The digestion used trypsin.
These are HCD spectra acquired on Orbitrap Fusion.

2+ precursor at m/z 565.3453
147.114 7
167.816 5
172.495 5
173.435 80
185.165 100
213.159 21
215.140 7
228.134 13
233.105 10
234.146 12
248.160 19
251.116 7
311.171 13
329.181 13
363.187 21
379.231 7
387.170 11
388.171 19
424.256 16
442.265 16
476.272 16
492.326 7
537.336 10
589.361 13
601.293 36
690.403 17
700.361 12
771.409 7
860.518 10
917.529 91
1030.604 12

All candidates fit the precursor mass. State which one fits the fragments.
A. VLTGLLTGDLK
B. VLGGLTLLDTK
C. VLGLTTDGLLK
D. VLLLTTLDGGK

(B)
Series b and y, matched ions: 4 for A, 10 for B, 5 for C and 4 for D.

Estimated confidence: secure
Peak identities:
y1 147.114
a2 185.165
b2 213.159
internal LT 215.140
internal LGG 228.134
y2 248.160
internal GGLT 329.181
y3 363.187
y4 476.272
y5 589.361
y6 690.403
y8 860.518
y9 917.529
y10 1030.604